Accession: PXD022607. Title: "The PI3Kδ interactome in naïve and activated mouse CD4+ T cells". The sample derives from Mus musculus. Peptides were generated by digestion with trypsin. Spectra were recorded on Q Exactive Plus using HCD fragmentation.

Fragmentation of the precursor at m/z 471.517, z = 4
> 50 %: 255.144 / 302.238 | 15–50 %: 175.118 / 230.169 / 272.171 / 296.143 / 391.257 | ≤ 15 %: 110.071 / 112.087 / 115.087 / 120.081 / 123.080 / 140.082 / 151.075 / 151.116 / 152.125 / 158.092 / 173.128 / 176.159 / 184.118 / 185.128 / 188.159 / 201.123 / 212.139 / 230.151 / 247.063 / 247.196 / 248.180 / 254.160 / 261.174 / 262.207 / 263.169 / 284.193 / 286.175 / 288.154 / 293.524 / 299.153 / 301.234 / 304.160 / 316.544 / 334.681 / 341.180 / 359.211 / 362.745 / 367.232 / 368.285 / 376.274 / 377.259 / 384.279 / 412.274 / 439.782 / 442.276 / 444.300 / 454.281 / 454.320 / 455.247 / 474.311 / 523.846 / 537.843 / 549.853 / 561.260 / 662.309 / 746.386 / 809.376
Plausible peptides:
- (tmt)-HK(tmt)GPPVFTQEER [0.99]
Modifications: a TMT 6/10/11-plex tag on the N-terminus and a TMT 6/10/11-plex tag on K2 | Monoisotopic mass: 1882.0467 Da | Explained intensity: 28% | Bonds covered: 9 of 11 | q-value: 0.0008 | Residues whose order the peaks leave open: P5-V6, Q9-E10
What each peak is:
* 391.257 = b3(2+)
* 230.169 = whole tag
* 175.118 = y1
* 120.081 = immonium F
* 110.071 = immonium H
* 261.174 = b3(3+)
* 293.524 = b4(3+)
* 537.843 = b6(2+)
* 158.092 = y1-NH3
* 112.087 = immonium R-NH3
* 304.160 = y2
* 662.309 = y5
* 362.745 = b2(2+)
* 367.232 = b1
* 439.782 = b4(2+)
* 561.260 = y4
* 809.376 = y6
* 184.118 = b1(2+)